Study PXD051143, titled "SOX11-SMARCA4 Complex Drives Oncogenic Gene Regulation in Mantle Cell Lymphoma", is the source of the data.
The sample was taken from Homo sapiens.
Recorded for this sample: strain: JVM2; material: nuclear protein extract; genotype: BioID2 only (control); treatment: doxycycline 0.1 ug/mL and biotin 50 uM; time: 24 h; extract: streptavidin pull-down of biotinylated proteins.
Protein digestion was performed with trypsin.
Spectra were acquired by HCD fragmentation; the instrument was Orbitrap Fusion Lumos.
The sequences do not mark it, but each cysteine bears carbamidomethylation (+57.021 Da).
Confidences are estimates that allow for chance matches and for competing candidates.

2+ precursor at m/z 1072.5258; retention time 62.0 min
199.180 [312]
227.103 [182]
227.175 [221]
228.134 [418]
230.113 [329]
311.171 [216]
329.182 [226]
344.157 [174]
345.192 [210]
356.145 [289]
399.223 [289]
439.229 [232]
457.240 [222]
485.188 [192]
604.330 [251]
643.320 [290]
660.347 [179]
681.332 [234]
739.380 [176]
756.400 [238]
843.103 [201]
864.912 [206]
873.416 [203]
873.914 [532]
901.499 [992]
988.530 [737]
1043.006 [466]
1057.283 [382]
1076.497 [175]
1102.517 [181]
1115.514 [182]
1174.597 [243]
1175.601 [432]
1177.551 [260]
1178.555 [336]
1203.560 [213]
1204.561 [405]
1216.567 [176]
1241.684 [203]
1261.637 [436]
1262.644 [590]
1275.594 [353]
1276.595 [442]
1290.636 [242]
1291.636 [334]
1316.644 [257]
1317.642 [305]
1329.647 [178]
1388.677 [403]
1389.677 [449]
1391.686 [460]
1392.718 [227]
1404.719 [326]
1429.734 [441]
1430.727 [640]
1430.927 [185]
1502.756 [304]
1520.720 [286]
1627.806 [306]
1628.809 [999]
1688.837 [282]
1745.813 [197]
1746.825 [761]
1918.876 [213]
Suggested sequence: ILGDPEEESWSPSLTNLEK, 0.90
Modifications: none; Chemical formula: C94H146N22O35; Theoretical neutral mass: 2143.0321 Da; Precursor error: +2.3 ppm; Intensity explained: 20%; Bonds covered: 6 of 18; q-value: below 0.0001; Protein's organism: Homo sapiens; Observed mass: 2143.037 Da
Peak annotations:
mz,ion
199.180,a2
227.175,b2
399.223,b4
604.330,y5
873.416,y15 2+
901.499,y8
988.530,y9
1261.637,y11
1262.644,y11 iso1
1745.813,y15